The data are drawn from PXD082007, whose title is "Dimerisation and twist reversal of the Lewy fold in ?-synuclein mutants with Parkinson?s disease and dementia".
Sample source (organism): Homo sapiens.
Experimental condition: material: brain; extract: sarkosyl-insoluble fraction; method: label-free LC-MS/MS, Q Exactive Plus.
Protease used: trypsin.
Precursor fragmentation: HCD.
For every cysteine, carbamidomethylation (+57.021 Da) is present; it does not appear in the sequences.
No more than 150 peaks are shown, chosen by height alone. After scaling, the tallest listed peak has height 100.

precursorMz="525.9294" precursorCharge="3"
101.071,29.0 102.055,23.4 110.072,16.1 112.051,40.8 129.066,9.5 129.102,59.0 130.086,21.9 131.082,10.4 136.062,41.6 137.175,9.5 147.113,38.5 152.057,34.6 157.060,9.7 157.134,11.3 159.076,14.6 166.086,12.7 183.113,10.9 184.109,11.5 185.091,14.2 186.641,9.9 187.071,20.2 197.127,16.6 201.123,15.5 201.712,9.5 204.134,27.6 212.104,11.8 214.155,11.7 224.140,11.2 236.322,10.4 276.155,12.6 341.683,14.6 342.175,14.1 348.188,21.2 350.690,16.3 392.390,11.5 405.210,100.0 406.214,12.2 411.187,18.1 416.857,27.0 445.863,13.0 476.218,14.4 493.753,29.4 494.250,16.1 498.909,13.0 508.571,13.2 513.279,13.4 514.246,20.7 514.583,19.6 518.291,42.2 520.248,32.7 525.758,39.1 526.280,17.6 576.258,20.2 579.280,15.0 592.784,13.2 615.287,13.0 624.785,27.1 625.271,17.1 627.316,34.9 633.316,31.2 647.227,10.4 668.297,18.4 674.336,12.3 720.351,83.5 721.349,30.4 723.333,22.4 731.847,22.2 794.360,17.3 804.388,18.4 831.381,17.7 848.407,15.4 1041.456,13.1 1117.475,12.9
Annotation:
y(1) +K	147.11
y(2) +G	204.13
y(4) +GS	348.19
y(5) +G	405.21
y(6) +I	518.29
y(7) +D	633.32
y(8) +S	720.35
y(9) +Q	848.41
y(13)^2	674.34
y(14)^2 +D	731.85
b(4)	513.28
b(5) +N	627.32
y(1)-H2O	129.10
y(1)-NH3	130.09
y(4)-NH3^2	166.09
y(9)-NH3	831.38
y(14)-NH3^2	723.33
b(3)-H2O^2	184.11
b(9)-NH3	1041.46
a(2)	201.12
parent-NH3^3	520.25
imm Q	101.07
y(5)+i	406.21
y(8)+i	721.35
Sequence: IDRQNTQSDIGGSGK [firm]
Modified residues: none
Matched intensity: 46%
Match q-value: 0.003
Organism: Homo sapiens
Neutral mass: 1574.766 Da
Cleavage: one end was not made by the enzyme
Order not shown by the fragments: R3-Q4, G12-S13